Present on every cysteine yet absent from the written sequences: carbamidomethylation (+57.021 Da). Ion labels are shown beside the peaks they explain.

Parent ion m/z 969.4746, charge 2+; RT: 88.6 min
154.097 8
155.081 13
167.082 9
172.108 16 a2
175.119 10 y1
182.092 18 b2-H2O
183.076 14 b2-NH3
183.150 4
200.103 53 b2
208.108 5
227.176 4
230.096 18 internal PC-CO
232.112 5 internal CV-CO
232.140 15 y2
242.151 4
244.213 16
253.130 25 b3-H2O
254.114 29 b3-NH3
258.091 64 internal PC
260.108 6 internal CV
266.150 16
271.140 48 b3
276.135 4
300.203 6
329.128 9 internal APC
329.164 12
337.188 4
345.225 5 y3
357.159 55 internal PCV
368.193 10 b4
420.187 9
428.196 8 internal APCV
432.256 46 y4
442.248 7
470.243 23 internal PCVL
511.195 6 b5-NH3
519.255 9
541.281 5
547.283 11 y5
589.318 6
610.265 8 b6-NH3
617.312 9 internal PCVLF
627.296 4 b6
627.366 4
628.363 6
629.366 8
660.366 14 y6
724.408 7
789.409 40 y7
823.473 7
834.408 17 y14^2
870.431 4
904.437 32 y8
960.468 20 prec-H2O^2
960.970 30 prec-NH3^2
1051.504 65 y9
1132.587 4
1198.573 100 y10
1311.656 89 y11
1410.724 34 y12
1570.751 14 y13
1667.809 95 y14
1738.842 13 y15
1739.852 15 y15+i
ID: QAAPCVLFFDELDSIGR [99%]
PTMs: only the fixed ones
Molecular formula: C86H132N22O27S
Theoretical neutral mass: 1936.9353 Da
Precursor error: -0.3 ppm
Bond coverage: 15 of 16
Protein match: Cdc48-like protein, putative (EHI_176970, C4LY22)
Residues: 567-583
Organism: Entamoeba histolytica
Precursor neutral mass: 1936.935 Da
Order not shown by the fragments: Q1-A2

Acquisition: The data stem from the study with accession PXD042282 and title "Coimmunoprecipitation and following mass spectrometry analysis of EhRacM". Origin (species): Entamoeba histolytica HM-1:IMSS. Recorded for this sample: strain: HM-1:IMSS; material: trophozoites; genotype: empty vector (pEhEx-HA mock); treatment: DSP crosslinking; medium: BIS medium; extract: anti-HA co-immunoprecipitation eluate. The proteins underwent trypsin digestion. The peptides were measured on Orbitrap Fusion Lumos.